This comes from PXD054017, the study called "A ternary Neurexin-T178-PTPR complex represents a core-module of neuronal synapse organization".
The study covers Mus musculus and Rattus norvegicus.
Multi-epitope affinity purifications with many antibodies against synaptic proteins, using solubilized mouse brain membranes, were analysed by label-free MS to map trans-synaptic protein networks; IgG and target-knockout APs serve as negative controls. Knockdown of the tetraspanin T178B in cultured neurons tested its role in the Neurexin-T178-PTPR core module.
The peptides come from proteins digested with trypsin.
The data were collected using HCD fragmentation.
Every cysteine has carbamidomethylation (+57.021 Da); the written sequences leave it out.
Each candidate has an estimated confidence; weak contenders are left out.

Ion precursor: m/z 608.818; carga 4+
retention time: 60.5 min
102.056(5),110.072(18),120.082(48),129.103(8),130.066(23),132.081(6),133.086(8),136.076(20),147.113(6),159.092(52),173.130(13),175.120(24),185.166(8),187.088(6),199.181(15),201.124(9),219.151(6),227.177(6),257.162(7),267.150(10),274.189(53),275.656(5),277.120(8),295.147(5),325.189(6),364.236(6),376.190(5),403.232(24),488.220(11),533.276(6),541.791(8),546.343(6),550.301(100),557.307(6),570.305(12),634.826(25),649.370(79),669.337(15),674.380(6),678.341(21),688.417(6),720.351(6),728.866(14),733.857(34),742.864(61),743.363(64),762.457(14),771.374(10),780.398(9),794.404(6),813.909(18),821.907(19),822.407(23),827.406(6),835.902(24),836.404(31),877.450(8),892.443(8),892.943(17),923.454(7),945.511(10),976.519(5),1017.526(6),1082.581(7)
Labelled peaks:
102.056,Imm-E
110.072,Imm-H
120.082,Imm-F
136.076,Imm-Y
159.092,Imm-W
175.120,y1
199.181,a2
227.177,b2
257.162,y2-NH3
274.189,y2
275.656,y4++
277.120,internal-FE
325.189,y5++
376.190,internal-VFE
403.232,y3
533.276,y4-NH3
541.791,b10++
546.343,b4
550.301,y4
570.305,b11++
634.826,b12++
649.370,y5
669.337,b13-H2O++
678.341,b13++
733.857,b14-H2O++
742.864,b14++
743.363,b14++ iso1
762.457,y6
835.902,b15++
836.404,b15++ iso1
892.443,b16++
945.511,b9
1082.581,b10
Potential peptides:
#1 ILYRPSGASHGESEWLVFEVR: 0.99
PTMs: none | Formula: C111H166N30O32 | Residues whose order the peaks leave open: Y3-R4, P5-S9